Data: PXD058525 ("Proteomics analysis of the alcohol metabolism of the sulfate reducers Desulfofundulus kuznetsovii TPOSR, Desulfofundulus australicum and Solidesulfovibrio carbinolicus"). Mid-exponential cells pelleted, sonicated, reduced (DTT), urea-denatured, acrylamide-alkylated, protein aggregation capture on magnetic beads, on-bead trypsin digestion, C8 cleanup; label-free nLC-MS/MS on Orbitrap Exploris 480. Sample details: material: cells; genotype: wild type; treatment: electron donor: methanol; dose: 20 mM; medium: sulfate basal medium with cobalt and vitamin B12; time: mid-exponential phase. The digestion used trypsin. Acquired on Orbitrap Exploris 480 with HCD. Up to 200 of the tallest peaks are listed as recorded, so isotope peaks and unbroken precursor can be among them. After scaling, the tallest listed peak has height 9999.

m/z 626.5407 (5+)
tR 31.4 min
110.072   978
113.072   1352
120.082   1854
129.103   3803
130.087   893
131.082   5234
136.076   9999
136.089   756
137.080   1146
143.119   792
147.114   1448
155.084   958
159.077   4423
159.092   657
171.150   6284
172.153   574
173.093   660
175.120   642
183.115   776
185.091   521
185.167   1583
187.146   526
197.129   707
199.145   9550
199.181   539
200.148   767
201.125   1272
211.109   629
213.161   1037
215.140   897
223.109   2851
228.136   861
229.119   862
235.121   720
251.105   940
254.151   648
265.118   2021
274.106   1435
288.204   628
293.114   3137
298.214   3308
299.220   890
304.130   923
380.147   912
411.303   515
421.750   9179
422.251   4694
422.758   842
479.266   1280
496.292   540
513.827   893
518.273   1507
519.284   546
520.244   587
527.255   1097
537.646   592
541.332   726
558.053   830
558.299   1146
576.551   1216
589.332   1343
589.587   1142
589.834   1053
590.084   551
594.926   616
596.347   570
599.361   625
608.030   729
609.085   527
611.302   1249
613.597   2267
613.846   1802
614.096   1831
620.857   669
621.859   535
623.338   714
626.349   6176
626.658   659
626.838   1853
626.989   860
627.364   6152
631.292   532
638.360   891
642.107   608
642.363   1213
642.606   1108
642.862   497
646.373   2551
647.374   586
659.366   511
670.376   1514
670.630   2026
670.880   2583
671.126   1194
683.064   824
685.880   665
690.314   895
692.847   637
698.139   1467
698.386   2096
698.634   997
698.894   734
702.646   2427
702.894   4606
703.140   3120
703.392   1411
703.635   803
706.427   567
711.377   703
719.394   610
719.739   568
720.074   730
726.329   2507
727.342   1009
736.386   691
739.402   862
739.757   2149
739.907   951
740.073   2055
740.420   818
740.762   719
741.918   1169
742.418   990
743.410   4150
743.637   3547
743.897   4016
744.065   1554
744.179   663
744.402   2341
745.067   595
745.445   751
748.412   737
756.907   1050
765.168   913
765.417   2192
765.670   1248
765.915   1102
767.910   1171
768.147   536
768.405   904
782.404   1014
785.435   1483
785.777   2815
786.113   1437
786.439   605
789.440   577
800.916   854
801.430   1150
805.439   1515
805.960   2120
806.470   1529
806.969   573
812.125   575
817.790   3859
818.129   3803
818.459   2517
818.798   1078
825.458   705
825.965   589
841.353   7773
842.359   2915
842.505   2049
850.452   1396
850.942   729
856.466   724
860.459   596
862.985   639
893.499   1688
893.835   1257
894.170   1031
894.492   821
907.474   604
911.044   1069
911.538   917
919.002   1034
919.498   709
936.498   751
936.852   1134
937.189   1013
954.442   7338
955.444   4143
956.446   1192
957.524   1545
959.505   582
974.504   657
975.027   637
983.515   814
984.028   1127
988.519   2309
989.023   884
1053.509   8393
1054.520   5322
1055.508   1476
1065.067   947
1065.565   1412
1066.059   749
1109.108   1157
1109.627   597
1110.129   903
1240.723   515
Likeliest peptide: ASYEINPHGPNQPIKLEGLIDPVKGQWK (0.99)
Precursor mass error: +6.9 ppm
Explained intensity: 26%
Backbone bonds with an ion: 15 of 27
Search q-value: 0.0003
Order not fixed by the main ion series: A1-S2, Y3-E4, I5-N6, G9-Q12, P13-I14, L16-E17, G18-I20, G25-W27
Ion assignments:
m/z 110.072: immonium H
m/z 129.103: y1-H2O
m/z 130.087: y1-NH3
m/z 131.082: a2
m/z 136.076: immonium Y
m/z 137.080: immonium Y iso1
m/z 147.114: y1
m/z 159.077: b2
m/z 159.092: immonium W
m/z 304.130: b3-H2O
m/z 380.147: internal SYE
m/z 421.750: y7++
m/z 422.251: y7++ iso1
m/z 479.266: y8++
m/z 518.273: y4
m/z 520.244: internal YEIN
m/z 537.646: y14+++
m/z 594.926: y26^5
m/z 620.857: y11++
m/z 646.373: y5
m/z 647.374: y5 iso1
m/z 739.757: y20+++
m/z 741.918: y13++
m/z 742.418: y13++ iso1
m/z 745.445: y6
m/z 785.435: y21+++
m/z 805.960: y14++
m/z 817.790: y22+++
m/z 818.129: y22+++ iso1
m/z 818.459: y22+++ iso2
m/z 818.798: y22+++ iso3
m/z 825.458: y7-NH3
m/z 842.505: y7
m/z 893.499: y24+++
m/z 893.835: y24+++ iso1
m/z 894.170: y24+++ iso2
m/z 911.044: y16++
m/z 911.538: y16++ iso1
m/z 957.524: y8
m/z 1109.108: y20++
m/z 1240.723: y11